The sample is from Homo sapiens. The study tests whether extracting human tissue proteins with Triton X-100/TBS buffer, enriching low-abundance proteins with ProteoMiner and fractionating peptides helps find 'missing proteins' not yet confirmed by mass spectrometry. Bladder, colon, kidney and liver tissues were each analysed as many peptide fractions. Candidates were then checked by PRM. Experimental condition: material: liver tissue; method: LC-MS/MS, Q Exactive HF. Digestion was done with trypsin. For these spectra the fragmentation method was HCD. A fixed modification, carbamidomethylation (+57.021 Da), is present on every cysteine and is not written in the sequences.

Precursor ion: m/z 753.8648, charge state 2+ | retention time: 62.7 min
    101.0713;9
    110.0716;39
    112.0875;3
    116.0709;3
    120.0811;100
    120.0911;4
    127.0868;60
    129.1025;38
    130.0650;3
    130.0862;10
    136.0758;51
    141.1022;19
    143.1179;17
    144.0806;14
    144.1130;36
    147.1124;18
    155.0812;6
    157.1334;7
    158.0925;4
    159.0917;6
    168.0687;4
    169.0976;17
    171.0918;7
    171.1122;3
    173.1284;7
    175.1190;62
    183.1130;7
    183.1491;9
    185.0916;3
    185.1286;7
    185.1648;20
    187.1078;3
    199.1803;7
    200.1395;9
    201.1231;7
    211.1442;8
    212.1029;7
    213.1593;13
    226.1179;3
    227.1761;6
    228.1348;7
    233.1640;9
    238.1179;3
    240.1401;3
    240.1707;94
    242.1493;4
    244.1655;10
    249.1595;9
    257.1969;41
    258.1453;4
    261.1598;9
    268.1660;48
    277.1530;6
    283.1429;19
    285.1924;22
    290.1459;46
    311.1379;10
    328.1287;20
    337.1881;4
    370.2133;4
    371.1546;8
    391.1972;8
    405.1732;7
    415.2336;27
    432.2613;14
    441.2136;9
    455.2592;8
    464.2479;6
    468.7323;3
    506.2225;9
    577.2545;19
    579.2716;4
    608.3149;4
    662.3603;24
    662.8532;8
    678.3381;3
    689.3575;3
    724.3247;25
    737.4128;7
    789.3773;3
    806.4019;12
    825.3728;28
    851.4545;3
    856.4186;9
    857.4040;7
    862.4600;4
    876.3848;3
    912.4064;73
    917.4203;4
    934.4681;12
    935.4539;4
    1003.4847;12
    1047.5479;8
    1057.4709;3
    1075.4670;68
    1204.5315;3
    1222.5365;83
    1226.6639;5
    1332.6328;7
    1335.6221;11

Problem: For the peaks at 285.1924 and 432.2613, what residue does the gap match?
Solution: The observed gap, 147.0689, agrees with the residue mass of phenylalanine (F), 147.0684.

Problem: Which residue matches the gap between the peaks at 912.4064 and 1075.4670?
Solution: Spacing 163.0606 -> tyrosine (Y), residue mass 163.0633.

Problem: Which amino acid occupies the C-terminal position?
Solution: R = arginine.

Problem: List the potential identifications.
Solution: (+43.01)-KLFYSTFATDDR
Assignment confidence: almost certain, 99%
Alternatives: nothing close

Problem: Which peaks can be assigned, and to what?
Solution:
- imm. R-NH3, 112.09
- imm. F, 120.08
- imm. Y, 136.08
- a1, 144.11
- y1-NH3, 158.09
- y1, 175.12
- int. LF-CO, 233.16
- a2, 257.20
- int. LF, 261.16
- b2-NH3, 268.17
- int. FY-CO, 283.14
- b2, 285.19
- y2, 290.15
- int. FY, 311.14
- y3, 405.17
- b3-NH3, 415.23
- b3, 432.26
- y4, 506.22
- y5, 577.25
- y6, 724.32
- y7, 825.37
- y8, 912.41
- y9, 1075.47
- y10-H2O, 1204.53
- y10, 1222.54
- y11, 1335.62

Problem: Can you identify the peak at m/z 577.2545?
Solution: Peak at m/z 577.2545, assigned y5: the last 5 residues (ATDDR), charge 1+.

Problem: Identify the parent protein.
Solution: Enoyl-CoA hydratase, mitochondrial (ECHS1, P30084), residues 261 to 272.

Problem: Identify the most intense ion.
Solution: That's imm. F at m/z 120.0811, in other words the immonium ion of phenylalanine.

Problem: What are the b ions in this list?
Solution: b2 and b3.